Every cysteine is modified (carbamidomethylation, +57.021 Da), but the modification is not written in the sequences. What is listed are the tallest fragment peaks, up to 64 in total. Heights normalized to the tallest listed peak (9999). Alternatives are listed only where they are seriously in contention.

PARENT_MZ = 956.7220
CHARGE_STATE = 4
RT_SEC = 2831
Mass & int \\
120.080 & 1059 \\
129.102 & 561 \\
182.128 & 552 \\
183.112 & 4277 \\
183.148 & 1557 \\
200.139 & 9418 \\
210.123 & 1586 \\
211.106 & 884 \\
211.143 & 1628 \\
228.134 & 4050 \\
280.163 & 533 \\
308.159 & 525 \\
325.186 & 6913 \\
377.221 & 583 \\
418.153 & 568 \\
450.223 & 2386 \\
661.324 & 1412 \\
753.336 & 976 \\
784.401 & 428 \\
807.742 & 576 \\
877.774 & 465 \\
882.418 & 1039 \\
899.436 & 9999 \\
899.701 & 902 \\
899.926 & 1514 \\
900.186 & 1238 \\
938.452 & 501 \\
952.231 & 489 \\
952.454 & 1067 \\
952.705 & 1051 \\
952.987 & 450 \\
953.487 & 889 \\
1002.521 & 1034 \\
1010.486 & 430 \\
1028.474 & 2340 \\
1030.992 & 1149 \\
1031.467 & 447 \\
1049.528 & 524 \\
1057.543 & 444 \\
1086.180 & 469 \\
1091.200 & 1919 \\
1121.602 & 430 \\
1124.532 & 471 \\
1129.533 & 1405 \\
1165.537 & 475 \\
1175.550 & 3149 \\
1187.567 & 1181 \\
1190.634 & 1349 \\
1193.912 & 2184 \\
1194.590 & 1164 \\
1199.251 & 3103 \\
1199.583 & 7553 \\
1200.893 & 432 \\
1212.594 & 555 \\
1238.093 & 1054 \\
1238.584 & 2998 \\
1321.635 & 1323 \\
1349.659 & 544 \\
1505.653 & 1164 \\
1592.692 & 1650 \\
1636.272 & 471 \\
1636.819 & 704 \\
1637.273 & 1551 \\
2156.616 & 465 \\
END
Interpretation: QVPLNPDLNQTKPGNFPSLAVSSNEFEPSNSHMVK at M+1 [70%]; QVPLNPDLNQTKPGN[Deamidated]FPSLAVSSNEFEPSNSHMVK [5%]; QVPLN[Deamidated]PDLNQTKPGNFPSLAVSSNEFEPSNSHMVK [5%]
Source protein: Polycomb protein SUZ12 (SUZ12, Q15022) | Protein positions: 212-246 | Species: Homo sapiens
Identified fragments, assuming the first:
899.44	y8
200.14	a2
1199.58	y33+++ M+1
325.19	b3
228.13	b2
1175.55	y10
1199.25	y33+++
1238.58	y23++ M+1
450.22	y8++
1028.47	y9
1091.20	y30+++
1592.69	y14
211.14	int. PL
210.12	b2-H2O
183.15	int. PL-CO
1505.65	y13
120.08	immonium F
1238.09	y23++
882.42	y8-NH3
753.34	y13++
211.11	b2-NH3
377.22	y3
418.15	int. SSNE
129.10	y1-H2O
308.16	b3-NH3
938.45	y17++
1636.27	y30++
1057.54	b20-H2O++

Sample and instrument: Organism: Homo sapiens. Protein digestion was performed with trypsin. Fragmentation by HCD.